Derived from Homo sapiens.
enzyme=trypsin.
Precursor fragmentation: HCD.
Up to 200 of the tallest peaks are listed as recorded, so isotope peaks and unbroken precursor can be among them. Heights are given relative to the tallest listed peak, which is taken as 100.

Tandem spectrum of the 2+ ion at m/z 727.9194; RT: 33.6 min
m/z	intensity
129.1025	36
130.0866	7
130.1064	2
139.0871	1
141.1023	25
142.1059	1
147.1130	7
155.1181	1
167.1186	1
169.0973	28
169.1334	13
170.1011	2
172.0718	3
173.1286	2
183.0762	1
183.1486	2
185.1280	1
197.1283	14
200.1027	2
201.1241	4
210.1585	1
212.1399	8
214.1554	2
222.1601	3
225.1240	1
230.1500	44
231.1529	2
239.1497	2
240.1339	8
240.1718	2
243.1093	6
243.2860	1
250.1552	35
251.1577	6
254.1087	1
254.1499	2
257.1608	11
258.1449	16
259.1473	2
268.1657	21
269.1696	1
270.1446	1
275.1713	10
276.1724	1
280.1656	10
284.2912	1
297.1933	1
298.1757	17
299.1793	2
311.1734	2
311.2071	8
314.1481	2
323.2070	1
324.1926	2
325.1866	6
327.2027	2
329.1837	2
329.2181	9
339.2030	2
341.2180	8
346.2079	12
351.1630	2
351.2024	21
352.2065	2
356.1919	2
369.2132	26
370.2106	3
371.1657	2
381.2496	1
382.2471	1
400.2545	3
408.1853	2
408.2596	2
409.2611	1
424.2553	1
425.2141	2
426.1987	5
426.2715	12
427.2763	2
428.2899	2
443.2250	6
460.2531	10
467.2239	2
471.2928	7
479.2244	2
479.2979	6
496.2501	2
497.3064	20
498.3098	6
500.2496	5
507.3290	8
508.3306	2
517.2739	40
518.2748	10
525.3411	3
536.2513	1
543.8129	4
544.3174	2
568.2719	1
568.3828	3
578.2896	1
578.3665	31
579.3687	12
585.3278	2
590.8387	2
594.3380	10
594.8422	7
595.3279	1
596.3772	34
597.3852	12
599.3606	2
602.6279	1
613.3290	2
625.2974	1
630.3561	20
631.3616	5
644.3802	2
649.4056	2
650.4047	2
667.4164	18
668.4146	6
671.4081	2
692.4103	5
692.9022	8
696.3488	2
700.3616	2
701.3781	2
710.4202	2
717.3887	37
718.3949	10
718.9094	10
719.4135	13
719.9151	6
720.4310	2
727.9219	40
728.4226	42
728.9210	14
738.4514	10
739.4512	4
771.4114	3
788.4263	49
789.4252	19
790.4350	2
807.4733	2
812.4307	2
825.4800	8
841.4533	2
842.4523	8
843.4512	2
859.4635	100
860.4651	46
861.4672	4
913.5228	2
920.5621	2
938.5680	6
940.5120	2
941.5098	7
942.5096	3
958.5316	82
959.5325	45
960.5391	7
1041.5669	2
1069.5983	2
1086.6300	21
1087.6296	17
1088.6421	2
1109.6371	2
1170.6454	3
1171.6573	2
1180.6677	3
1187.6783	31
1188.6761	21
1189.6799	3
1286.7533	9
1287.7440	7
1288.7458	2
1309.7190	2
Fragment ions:
m/z 147.1130: y1
m/z 275.1713: y2
m/z 346.2079: y3
m/z 460.2531: y4
m/z 517.2739: y5
m/z 630.3561: y6
m/z 717.3887: y7
m/z 788.4263: y8
m/z 859.4635: y9
m/z 958.5316: y10
m/z 1086.6300: y11
m/z 543.8129: y11++
m/z 1187.6783: y12
m/z 594.3380: y12++
m/z 1286.7533: y13
m/z 169.0973: b2
m/z 268.1657: b3
m/z 369.2132: b4
m/z 497.3064: b5
m/z 596.3772: b6
m/z 667.4164: b7
m/z 738.4514: b8
m/z 825.4800: b9
m/z 938.5680: b10
m/z 1109.6371: b12
m/z 1180.6677: b13
m/z 590.8387: b13++
m/z 129.1025: y1-H2O
m/z 130.0866: y1-NH3
m/z 257.1608: y2-H2O
m/z 258.1449: y2-NH3
m/z 329.1837: y3-NH3
m/z 443.2250: y4-NH3
m/z 500.2496: y5-NH3
m/z 613.3290: y6-NH3
m/z 700.3616: y7-NH3
m/z 841.4533: y9-H2O
m/z 941.5098: y10-NH3
m/z 1069.5983: y11-NH3
m/z 1170.6454: y12-NH3
m/z 250.1552: b3-H2O
m/z 351.2024: b4-H2O
m/z 479.2979: b5-H2O
m/z 578.3665: b6-H2O
m/z 649.4056: b7-H2O
m/z 807.4733: b9-H2O
m/z 920.5621: b10-H2O
m/z 141.1023: a2
m/z 240.1718: a3
m/z 341.2180: a4
m/z 568.3828: a6
m/z 718.9094: p-H2O++
m/z 719.4135: p-NH3++
m/z 727.9219: p++
m/z 169.1334: int(PV-CO)
m/z 172.0718: int(GN)
m/z 173.1286: int(VT-CO)
m/z 197.1283: int(PV)
m/z 200.1027: int(AQ)
m/z 201.1241: int(VT)
m/z 212.1399: int(TK-H2O)
m/z 230.1500: int(TK)
m/z 243.1093: int(GNA)
m/z 280.1656: int(PVT-H2O)
m/z 298.1757: int(PVT)
m/z 311.2071: int(VTK-H2O)
m/z 314.1481: int(NAQ)
m/z 329.2181: int(VTK)
m/z 356.1919: int(IGNA)
m/z 371.1657: int(GNAQ)
m/z 400.2545: int(TKVA)
m/z 426.2715: int(PVTK)
m/z 428.2899: int(VTKV)
m/z 525.3411: int(PVTKV)
m/z 130.1064: y1-H2O isotope
m/z 142.1059: a2 isotope
m/z 170.1011: b2 isotope
m/z 231.1529: int(TK) isotope
m/z 251.1577: b3-H2O isotope
m/z 259.1473: y2-NH3 isotope
m/z 269.1696: b3 isotope
m/z 276.1724: y2 isotope
m/z 299.1793: int(PVT) isotope
m/z 352.2065: b4-H2O isotope
m/z 427.2763: int(PVTK) isotope
m/z 498.3098: b5 isotope
m/z 518.2748: y5 isotope
m/z 544.3174: y11++ isotope
m/z 579.3687: b6-H2O isotope
m/z 594.8422: y12++ isotope
m/z 597.3852: b6 isotope
m/z 631.3616: y6 isotope
m/z 650.4047: b7-H2O isotope
m/z 668.4146: b7 isotope
m/z 718.3949: y7 isotope
m/z 719.9151: p-NH3++ isotope
m/z 728.4226: p++ isotope
m/z 728.9210: p++ 2nd isotope
m/z 739.4512: b8 isotope
m/z 789.4252: y8 isotope
m/z 790.4350: y8 2nd isotope
m/z 860.4651: y9 isotope
m/z 861.4672: y9 2nd isotope
m/z 942.5096: y10-NH3 isotope
m/z 959.5325: y10 isotope
m/z 960.5391: y10 2nd isotope
m/z 1087.6296: y11 isotope
m/z 1088.6421: y11 2nd isotope
m/z 1171.6573: y12-NH3 isotope
m/z 1188.6761: y12 isotope
m/z 1189.6799: y12 2nd isotope
Top hit: APVTKVAASIGNAQK
Probability: 99%
Mods: none; Calculated monoisotopic mass: 1453.8253 Da; Share of listed intensity explained: 90%; Backbone bonds with an ion: 13 of 14; Order not shown by the fragments: A1-P2